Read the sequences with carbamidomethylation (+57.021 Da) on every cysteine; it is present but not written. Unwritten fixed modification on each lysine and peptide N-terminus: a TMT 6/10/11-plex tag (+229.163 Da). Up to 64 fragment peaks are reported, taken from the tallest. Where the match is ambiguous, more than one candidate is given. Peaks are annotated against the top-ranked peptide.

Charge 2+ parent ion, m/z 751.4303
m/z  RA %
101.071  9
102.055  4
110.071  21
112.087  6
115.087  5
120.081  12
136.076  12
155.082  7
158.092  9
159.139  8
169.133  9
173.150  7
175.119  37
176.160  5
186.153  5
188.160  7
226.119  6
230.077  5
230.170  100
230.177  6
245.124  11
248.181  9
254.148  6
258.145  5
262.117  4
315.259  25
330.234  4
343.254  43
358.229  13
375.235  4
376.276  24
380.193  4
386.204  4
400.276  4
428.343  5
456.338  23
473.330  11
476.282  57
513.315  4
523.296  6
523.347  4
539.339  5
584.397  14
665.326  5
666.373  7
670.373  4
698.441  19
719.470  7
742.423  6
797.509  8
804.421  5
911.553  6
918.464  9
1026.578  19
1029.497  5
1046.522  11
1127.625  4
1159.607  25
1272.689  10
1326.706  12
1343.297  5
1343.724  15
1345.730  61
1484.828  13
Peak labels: {"y1 +R": 175.119, "y3 +LS": 375.235, "y4 +T": 476.282, "y7 +VND": 804.421, "y8 +N": 918.464, "y9 +Q": 1046.522, "y10 +L": 1159.607, "b1 +L": 343.254, "b2 +L": 456.338, "b3 +Q": 584.397, "b4 +N": 698.441, "b5 +V": 797.509, "b6 +N": 911.553, "b7 +D": 1026.578, "b8 +T": 1127.625, "y1-NH3": 158.092, "y2-NH3": 245.124, "y9-NH3": 1029.497, "a1": 315.259, "a2": 428.343, "parent-H2O++": 742.423, "int(ND)": 230.077, "immonium Q": 101.071, "immonium R-NH3": 112.087, "intact tag": 230.170}
Shortlist: {"LLQNVNDTLSR": "99%"}
Modifications: only the fixed ones
Theoretical neutral mass: 1500.8463 Da
Precursor error: -0.2 ppm
Backbone bonds with an ion: 9 of 10
Species: Homo sapiens

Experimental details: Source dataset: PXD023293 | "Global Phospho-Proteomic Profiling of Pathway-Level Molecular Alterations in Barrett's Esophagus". The biological material was derived from Homo sapiens. Recorded for this sample: material: esophageal biopsy; multiplexed: Barrett's esophagus, paired adjacent normal and non-Barrett's control biopsies. Proteolysis: trypsin. Mass spectrometer: Q Exactive HF-X. Fragment peaks have been charge-reduced to 1+ wherever their charge could be determined.